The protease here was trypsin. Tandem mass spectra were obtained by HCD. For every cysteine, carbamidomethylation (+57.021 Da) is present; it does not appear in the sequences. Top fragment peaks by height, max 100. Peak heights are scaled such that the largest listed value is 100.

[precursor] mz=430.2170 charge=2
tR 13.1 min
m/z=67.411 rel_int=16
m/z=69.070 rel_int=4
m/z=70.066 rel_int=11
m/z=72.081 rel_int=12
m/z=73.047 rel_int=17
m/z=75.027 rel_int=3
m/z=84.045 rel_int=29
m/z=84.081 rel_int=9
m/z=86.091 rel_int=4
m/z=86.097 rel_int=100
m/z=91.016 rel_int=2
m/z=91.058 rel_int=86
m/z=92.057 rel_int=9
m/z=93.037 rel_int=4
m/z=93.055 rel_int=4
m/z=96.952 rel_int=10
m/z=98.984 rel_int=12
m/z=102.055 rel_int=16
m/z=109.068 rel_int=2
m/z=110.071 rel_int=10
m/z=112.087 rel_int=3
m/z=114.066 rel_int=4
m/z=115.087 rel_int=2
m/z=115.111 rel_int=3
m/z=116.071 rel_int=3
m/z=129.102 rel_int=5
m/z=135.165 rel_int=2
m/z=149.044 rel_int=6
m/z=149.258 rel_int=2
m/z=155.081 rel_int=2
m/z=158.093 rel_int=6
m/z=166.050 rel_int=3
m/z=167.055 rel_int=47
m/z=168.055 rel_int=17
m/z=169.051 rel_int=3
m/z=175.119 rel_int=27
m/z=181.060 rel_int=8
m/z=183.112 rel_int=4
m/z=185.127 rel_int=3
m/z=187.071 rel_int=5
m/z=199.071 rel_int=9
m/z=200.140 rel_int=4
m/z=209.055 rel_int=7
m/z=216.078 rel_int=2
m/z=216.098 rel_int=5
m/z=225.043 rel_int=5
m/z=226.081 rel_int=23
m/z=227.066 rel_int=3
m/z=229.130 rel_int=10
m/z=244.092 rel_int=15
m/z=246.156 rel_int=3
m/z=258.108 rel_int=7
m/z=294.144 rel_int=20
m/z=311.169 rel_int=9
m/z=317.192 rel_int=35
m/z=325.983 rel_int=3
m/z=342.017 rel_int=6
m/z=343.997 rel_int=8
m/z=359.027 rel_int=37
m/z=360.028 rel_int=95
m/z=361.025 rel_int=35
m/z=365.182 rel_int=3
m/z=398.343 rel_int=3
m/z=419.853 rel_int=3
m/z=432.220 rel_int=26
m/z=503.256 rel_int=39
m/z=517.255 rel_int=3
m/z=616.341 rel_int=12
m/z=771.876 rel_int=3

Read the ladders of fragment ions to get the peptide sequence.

At charge 2+, a precursor m/z of 430.2170 gives a neutral mass of 858.419 Da.

y series, C-terminal residue first, counted from water plus a proton (19.018):
y1 175.119: +156.101 = R
y2 246.156: +71.037 = A
y3 317.192: +71.036 = A
y4 432.220: +115.028 = D
y5 503.256: +71.036 = A
y6 616.341: +113.085 = L/I
Between the last y ion and the whole peptide (MH+): 243.09 = a gap (could be D + Q, or E + N, or G + W, in either order)

Result: [gap 243.09]LADAAR, incomplete where a mass is shown. L = Leu or Ile.

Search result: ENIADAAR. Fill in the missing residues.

The gap of 243.09 is EN, calculated 243.086.
Total: 858.420 Da calculated, 858.419 Da from the precursor.

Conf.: 99%
Peak annotations: [(84.05, "imm. E-H2O"), (86.10, "imm. L/I"), (102.06, "a1"), (112.09, "imm. R-NH3"), (158.09, "y1-NH3"), (175.12, "y1"), (216.10, "a2"), (226.08, "b2-H2O"), (227.07, "b2-NH3"), (229.13, "y2-NH3"), (244.09, "b2"), (246.16, "y2"), (258.11, "int. ADA"), (317.19, "y3"), (432.22, "y4"), (503.26, "y5"), (616.34, "y6")]